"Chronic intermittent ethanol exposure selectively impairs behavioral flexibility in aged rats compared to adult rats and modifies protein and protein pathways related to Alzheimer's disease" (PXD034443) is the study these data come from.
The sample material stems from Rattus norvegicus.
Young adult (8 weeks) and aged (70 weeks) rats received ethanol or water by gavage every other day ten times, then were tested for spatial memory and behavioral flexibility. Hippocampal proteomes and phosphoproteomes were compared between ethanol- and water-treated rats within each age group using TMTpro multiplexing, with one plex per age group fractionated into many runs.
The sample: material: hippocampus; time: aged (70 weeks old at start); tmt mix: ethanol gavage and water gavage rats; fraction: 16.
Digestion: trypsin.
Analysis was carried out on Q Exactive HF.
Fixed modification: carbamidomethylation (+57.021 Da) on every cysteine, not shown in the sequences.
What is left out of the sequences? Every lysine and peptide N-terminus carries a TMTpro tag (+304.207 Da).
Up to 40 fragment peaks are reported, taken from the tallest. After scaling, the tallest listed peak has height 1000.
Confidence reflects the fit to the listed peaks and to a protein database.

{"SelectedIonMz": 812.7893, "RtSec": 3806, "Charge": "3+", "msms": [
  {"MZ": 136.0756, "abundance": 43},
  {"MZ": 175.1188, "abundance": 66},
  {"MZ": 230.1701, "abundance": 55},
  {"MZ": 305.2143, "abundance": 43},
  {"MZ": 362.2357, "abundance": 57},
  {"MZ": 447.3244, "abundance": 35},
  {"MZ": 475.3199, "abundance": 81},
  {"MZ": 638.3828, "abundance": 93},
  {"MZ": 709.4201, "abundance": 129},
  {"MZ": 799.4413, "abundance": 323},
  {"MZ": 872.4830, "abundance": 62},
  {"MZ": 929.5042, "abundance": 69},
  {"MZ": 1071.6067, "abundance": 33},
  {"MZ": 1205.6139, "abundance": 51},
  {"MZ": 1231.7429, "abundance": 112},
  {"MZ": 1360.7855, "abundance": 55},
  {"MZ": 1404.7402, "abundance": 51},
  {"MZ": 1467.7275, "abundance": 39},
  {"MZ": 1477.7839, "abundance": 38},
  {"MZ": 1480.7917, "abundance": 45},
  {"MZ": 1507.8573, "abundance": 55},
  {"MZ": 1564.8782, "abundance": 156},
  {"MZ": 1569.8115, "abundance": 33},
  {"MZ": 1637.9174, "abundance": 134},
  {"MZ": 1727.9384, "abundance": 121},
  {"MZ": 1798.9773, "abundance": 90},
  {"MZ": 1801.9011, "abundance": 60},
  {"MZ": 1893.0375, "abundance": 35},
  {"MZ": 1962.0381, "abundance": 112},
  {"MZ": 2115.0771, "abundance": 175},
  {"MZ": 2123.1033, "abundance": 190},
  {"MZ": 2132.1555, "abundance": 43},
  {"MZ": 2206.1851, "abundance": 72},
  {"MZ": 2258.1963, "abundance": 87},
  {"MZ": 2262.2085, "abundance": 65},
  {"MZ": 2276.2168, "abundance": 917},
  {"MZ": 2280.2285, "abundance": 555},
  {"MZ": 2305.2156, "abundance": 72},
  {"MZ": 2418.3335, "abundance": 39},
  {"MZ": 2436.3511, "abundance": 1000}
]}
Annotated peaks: {"y1": 175.12, "y7": 799.44, "y8": 1231.74, "y9": 1360.79, "y10": 1507.86, "y11": 1564.88, "y12": 1727.94, "y13": 1798.98, "y14": 1962.04, "b1": 362.24, "b2": 475.32, "b3": 638.38, "b4": 709.42, "b5": 872.48, "b6": 929.50, "b8": 1205.61, "b9": 1637.92, "b12": 1893.04, "a2": 447.32, "p": 2436.35, "imm Y": 136.08, "intact tag": 305.21}
Proposed peptide: GIYAYGFEKPSAIQQR
Confidence: 99%
PTMs: only the fixed ones; Calculated mass: 2435.3458 Da; Mass error: +0.1 ppm; Backbone bonds with an ion: 11 of 15; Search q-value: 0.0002